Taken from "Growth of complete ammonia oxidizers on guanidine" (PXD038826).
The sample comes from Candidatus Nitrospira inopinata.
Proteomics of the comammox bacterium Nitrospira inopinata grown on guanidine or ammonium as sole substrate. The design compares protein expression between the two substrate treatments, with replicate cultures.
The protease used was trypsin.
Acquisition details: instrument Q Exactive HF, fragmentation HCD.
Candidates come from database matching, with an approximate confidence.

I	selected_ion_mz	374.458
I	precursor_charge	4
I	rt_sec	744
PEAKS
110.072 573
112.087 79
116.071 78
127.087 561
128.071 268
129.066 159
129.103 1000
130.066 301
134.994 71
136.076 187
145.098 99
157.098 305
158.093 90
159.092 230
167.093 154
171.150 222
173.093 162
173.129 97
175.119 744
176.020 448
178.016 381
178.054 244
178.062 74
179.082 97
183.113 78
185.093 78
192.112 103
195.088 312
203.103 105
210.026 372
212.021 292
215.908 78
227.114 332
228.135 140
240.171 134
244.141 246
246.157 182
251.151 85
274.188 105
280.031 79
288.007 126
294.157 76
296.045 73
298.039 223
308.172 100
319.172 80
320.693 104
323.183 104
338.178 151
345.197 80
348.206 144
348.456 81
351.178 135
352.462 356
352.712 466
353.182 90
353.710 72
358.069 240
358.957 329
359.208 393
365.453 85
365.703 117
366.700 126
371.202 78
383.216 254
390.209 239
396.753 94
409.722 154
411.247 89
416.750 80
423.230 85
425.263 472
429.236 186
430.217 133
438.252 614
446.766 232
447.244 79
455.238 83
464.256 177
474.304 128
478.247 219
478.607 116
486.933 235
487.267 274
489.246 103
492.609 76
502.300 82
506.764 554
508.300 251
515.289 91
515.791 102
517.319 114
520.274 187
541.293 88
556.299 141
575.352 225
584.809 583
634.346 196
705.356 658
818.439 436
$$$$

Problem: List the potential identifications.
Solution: AGVVGVGHLGQHHAR (prob. 99%)

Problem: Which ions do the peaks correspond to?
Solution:
110.072	H immonium
112.087	R-NH3 immonium
129.066	b2
158.093	y1-NH3
175.119	y1
192.112	y3++
228.135	b3
246.157	y2
294.157	int. VGH
308.172	int. GHL
319.172	y8+++
338.178	y9+++
351.178	int. GVGH
353.182	y6++
371.202	y10+++
383.216	y3
390.209	y11+++
409.722	y7++
423.230	y12+++
506.764	y9++
520.274	y4
556.299	y10++
584.809	y11++
634.346	y12++
705.356	y6
818.439	y7

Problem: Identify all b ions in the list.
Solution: b2 and b3.

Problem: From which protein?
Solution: Putative Oxidoreductase, Gfo/Idh/MocA family (NITINOP_3131, A0A0S4KUN8), residues 6 to 20.

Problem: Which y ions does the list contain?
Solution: y1, y2, y3, y4, y6, y7, y8, y9, y10, y11 and y12.

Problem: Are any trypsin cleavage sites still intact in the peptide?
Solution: No missed sites.